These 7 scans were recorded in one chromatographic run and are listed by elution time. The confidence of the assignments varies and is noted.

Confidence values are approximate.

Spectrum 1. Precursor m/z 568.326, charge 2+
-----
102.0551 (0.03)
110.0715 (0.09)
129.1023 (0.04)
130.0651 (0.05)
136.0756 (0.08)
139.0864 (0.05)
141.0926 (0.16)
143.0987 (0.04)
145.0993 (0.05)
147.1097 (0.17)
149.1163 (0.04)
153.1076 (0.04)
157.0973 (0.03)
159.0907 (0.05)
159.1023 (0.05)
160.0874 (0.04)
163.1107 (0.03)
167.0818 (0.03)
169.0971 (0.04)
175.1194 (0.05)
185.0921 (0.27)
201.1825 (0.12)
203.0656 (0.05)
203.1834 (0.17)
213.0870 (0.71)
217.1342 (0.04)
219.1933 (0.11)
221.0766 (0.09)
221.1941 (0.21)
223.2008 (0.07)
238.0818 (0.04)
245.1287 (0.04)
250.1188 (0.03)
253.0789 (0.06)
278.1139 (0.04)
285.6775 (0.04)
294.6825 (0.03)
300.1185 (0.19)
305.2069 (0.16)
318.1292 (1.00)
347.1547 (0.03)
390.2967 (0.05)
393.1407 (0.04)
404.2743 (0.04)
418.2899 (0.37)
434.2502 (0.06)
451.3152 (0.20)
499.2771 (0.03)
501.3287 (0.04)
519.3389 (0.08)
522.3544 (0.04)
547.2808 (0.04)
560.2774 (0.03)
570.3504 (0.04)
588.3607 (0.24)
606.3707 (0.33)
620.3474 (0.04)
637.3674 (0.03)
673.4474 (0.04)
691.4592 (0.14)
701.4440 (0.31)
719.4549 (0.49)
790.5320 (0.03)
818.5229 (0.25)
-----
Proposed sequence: [iTRAQ8plex]-ITSLVPDS
Estimated confidence: firm, 99%
Precursor neutral mass: 1134.637 Da | Residues whose order the peaks leave open: D7-S8
Peaks accounted for:
- 318.1292: y3+
- 213.0870: int PD
- 719.4549: b4+
- 418.2899: b1+
- 606.3707: b3+
- 701.4440: b4-H2O+
- 185.0921: int PD-CO
- 818.5229: b5+
- 588.3607: b3-H2O+
- 300.1185: y3-H2O+
- 691.4592: a4+
- 221.0766: y2+
- 519.3389: b2+
- 390.2967: a1+
- 203.0656: y2-H2O+
- 501.3287: b2-H2O+
- 790.5320: a5+

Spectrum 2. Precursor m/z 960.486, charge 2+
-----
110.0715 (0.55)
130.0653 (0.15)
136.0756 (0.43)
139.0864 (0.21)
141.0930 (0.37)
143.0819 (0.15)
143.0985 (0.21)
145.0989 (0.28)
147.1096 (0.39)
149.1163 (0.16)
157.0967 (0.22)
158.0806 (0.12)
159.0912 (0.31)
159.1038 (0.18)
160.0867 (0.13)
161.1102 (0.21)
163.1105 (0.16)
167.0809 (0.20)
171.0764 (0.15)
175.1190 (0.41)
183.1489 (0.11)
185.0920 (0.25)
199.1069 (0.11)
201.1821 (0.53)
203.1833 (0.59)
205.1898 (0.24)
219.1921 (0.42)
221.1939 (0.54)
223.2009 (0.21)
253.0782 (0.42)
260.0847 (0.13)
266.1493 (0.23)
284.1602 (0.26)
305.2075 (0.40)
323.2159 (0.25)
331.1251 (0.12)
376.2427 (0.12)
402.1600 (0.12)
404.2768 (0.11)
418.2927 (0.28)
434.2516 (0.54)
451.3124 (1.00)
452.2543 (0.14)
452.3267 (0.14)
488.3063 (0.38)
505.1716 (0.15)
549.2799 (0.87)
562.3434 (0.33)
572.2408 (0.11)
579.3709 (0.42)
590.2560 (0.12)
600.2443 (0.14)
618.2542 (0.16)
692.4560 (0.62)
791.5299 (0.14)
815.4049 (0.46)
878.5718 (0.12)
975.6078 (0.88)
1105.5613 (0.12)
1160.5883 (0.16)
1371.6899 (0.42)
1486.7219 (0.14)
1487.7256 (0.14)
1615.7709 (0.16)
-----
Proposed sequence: [iTRAQ8plex]-EN[Deamidated]GLTAVDYFTQTR
Estimated confidence: tentative, 55%
Lower-ranked matches: anything else (tentative, 45%)
Precursor neutral mass: 1918.957 Da
Peaks accounted for:
- 549.2799: b2+
- 434.2516: b1+
- 815.4049: y6+
- 136.0756: imm(Y)
- 1371.6899: y12+
- 175.1190: y1+
- 1487.7256: y13+ iso1
- 1486.7219: y13+
- 1105.5613: b8+

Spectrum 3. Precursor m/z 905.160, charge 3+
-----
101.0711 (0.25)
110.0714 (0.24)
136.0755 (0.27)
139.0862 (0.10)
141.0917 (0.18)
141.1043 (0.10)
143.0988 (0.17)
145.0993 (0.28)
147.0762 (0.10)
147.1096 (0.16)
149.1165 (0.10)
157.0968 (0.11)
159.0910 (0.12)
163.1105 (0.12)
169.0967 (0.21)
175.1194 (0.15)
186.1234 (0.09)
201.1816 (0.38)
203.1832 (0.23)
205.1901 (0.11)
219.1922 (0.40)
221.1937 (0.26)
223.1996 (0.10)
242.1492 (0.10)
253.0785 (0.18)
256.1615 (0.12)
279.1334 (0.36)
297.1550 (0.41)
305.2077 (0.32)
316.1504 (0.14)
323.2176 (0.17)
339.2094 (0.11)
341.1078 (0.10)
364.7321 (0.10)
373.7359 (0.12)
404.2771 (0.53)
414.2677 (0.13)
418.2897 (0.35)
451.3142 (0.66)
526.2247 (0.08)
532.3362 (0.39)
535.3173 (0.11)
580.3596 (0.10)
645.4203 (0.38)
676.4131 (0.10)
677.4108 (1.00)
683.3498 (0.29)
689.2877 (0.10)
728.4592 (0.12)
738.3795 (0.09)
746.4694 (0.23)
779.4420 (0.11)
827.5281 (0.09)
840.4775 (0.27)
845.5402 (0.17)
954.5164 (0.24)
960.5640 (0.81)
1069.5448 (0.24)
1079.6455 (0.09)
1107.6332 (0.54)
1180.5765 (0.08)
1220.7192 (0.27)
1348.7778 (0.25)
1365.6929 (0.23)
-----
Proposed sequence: [iTRAQ8plex]-VQITVDFIQPAQN[Deamidated]NYPEK[iTRAQ8plex]
Estimated confidence: good, 85%
Lower-ranked matches: anything else (speculative, 15%)
Source protein: Staphylococcal nuclease domain-containing protein 1 (C7M84_008091, A0A423TAD8) | Organism: Penaeus vannamei | Precursor neutral mass: 2712.458 Da | Residues whose order the peaks leave open: P10-Q12
Peaks accounted for:
- 677.4108: y3+
- 960.5640: b6+
- 451.3142: y1+
- 1107.6332: b7+
- 404.2771: b1+
- 297.1550: int QPA
- 532.3362: b2+
- 645.4203: b3+
- 683.3498: y9++
- 136.0755: imm(Y)
- 1220.7192: b8+
- 840.4775: y4+
- 1348.7778: b9+
- 101.0711: imm(Q)
- 954.5164: y5+
- 1069.5448: y6+
- 746.4694: b4+
- 1365.6929: y9+
- 169.0967: int PA
- 845.5402: b5+
- 316.1504: int TVD
- 728.4592: b4-H2O+
- 339.2094: y3++
- 580.3596: y2+
- 242.1492: int QI
- 689.2877: int PAQN[Deamidated]NY
- 738.3795: y10-H2O++
- 827.5281: b5-H2O+
- 1180.5765: y7-NH3+
- 526.2247: int PAQN[Deamidated]N

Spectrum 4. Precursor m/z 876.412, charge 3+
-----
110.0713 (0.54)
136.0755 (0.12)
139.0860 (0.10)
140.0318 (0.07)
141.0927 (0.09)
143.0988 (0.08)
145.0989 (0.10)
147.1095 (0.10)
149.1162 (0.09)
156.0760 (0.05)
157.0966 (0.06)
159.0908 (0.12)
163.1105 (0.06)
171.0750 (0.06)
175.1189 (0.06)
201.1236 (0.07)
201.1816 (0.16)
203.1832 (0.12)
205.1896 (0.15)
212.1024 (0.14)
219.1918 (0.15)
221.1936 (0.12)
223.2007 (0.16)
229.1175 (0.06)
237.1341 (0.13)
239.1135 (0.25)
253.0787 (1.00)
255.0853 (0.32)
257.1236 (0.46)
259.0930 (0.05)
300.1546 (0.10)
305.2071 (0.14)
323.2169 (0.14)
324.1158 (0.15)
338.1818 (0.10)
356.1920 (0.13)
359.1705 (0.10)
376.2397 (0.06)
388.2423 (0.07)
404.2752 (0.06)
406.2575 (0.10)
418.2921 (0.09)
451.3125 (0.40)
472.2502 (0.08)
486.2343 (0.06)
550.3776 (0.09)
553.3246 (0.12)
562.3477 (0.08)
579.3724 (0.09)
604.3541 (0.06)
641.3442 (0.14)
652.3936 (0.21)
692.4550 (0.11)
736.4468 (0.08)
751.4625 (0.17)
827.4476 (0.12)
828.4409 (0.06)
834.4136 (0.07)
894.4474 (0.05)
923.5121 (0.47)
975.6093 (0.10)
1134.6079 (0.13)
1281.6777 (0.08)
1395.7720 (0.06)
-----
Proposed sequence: [iTRAQ8plex]-VEGEDHLDDTAMNGIELFC[Carbamidomethyl]R at M+2
Estimated confidence: speculative, 25%
Lower-ranked matches: [iTRAQ8plex]-VEGEDHLDDTAMN[Deamidated]GIELFC[Carbamidomethyl]R at M+1 (speculative, 15%); anything else (tentative, 60%)
The 1 Da shift has two readings: isotope or deamidation.
Precursor neutral mass: 2626.214 Da (M+2 peak)
Peaks accounted for (first sequence):
- 110.0713: imm(H)
- 562.3477: a3+
- 834.4136: b5+
- 404.2752: b1+
- 486.2343: b6++
- 175.1189: y1+
- 894.4474: y7+

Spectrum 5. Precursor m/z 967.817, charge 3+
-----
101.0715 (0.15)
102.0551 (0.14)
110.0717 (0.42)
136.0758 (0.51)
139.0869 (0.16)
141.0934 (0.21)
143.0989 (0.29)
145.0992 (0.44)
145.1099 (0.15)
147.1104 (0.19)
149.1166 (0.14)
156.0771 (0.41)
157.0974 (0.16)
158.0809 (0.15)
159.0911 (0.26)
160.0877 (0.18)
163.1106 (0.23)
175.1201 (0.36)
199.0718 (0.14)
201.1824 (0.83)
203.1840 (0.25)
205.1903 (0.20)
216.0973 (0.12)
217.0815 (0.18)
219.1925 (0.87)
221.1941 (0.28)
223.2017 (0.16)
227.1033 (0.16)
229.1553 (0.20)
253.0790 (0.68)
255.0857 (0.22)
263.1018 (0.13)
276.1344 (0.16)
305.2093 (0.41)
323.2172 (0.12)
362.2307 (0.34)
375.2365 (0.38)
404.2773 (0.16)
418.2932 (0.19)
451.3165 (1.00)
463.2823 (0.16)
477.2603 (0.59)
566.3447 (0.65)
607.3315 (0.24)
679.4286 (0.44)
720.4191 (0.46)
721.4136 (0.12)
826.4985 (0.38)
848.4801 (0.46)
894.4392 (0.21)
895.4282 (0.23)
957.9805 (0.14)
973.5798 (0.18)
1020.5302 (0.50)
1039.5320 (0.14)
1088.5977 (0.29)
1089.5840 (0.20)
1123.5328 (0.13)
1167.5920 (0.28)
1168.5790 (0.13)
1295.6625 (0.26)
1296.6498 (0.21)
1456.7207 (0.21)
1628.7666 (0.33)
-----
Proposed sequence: [iTRAQ8plex]-GTSGLQGDFQSDSEVDFFIDK[iTRAQ8plex] at M+1
Estimated confidence: good, 95%
Source protein: Eukaryotic translation initiation factor 3 subunit L (C7M84_009769, A0A3R7PHG7) | Position in protein: 482-502 | Organism: Penaeus vannamei | Precursor neutral mass: 2900.429 Da (M+1 peak) | Residues whose order the peaks leave open: S3-G4, G7-D8, S11-V15
Peaks accounted for:
- 451.3165: y1+
- 566.3447: y2+
- 1020.5302: b8+
- 720.4191: b5+
- 848.4801: b6+
- 679.4286: y3+
- 826.4985: y4+
- 362.2307: b1+
- 1088.5977: y6+
- 1167.5920: b9+
- 1295.6625: b10+
- 607.3315: b4+
- 973.5798: y5+
- 463.2823: b2+
- 101.0715: imm(Q)
- 102.0551: imm(E)

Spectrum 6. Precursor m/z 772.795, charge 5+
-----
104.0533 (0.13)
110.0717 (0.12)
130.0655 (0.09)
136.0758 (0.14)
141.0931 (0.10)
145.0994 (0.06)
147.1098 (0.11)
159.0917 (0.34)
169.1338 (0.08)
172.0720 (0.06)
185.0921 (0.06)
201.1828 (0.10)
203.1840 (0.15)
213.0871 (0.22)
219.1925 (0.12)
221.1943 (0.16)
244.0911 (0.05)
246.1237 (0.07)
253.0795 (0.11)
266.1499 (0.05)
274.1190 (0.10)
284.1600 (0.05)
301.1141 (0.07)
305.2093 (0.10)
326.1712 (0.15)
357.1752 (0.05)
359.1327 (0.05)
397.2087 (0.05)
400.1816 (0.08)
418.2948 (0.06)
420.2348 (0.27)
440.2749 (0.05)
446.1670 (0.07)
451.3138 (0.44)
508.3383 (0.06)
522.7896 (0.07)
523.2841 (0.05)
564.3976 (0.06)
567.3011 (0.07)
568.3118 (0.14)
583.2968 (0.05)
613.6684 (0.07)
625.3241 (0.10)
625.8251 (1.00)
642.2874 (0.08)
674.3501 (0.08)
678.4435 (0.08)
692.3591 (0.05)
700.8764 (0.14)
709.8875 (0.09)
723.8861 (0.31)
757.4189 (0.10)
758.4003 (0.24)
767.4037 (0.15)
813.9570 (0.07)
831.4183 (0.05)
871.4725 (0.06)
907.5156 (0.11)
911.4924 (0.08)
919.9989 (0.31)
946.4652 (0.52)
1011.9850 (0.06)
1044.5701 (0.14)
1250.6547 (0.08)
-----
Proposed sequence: [iTRAQ8plex]-QRDFTYDPVSWGDM[Oxidation]PDLINELHNDNIK[iTRAQ8plex] at M+3
Estimated confidence: tentative, 50%
Lower-ranked matches: [iTRAQ8plex]-QRDFTYDP[Oxidation]VSWGDMPDLINELHNDNIK[iTRAQ8plex] at M+3 (speculative, 20%); [iTRAQ8plex]-QRDFTYDPVSW[Oxidation]GDMPDLINELHNDNIK[iTRAQ8plex] at M+3 (speculative, 10%); anything else (speculative, 20%)
The site of the modification is ambiguous.
Source protein: Alpha glucosidase (glu, Q9NFY8) | Position in protein: 355-381 | Organism: Penaeus vannamei | Precursor neutral mass: 3858.939 Da (M+3 peak)
Peaks accounted for (first sequence):
- 451.3138: y1+
- 159.0917: imm(W)
- 919.9989: y13++
- 326.1712: int PDL
- 136.0758: imm(Y)
- 700.8764: y9++
- 1044.5701: y6+
- 104.0533: imm(M)
- 110.0717: imm(H)
- 907.5156: y5+
- 757.4189: y10++
- 911.4924: y13-NH3++
- 678.4435: y3+
- 642.2874: int PVSWGD
- 446.1670: int SWGD
- 813.9570: y11++
- 613.6684: y13+++
- 522.7896: y6++
- 564.3976: y2+
- 871.4725: y12++
- 284.1600: int PVS
- 359.1327: int WGD
- 357.1752: int INE
- 692.3591: y9-NH3++
- 266.1499: int PVS-H2O

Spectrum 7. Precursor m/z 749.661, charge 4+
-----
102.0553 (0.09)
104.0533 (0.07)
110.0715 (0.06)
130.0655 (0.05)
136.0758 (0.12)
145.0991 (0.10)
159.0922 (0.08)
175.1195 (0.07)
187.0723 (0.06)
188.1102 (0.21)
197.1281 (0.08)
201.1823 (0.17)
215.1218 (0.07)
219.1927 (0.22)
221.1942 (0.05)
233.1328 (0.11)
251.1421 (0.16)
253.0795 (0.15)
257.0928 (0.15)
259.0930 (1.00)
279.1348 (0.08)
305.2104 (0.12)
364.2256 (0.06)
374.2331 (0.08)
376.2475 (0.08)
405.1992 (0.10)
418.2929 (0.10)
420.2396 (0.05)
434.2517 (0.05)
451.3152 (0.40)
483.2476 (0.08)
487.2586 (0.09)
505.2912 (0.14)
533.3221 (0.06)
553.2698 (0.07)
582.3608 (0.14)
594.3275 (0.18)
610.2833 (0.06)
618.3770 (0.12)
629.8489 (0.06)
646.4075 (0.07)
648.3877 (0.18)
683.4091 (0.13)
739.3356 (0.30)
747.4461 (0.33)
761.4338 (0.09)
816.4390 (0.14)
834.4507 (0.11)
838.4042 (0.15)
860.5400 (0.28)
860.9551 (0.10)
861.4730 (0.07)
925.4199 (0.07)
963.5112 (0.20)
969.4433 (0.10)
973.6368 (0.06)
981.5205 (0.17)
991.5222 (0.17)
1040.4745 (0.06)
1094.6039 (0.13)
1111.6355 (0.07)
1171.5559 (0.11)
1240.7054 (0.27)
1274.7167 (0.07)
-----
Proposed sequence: [iTRAQ8plex]-LTEVLIGEDPPVNSDISDLTMK[iTRAQ8plex] at M+1
Estimated confidence: good, 90%
Precursor neutral mass: 2994.615 Da (M+1 peak) | Residues whose order the peaks leave open: T2-E3, G7-D9, P10-D15, I16-L19
Peaks accounted for:
- 451.3152: y1+
- 747.4461: b4+
- 860.5400: b5+
- 648.3877: b3+
- 981.5205: y6-NH3+
- 582.3608: y2+
- 683.4091: y3+
- 1094.6039: y7-NH3+
- 305.2104: whole tag
- 860.9551: y13++
- 418.2929: b1+
- 102.0553: imm(E)
- 1274.7167: b9+
- 1111.6355: y7+
- 104.0533: imm(M)
- 610.2833: int PPVNSD
- 973.6368: b6+

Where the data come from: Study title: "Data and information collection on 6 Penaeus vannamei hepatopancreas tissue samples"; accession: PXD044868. The sample material stems from Penaeus vannamei. Experimental condition: material: hepatopancreas; treatment: white spot syndrome virus infection; time: 12 h post infection. Digestion protease: trypsin. The experiment used Q Exactive HF as its mass spectrometer.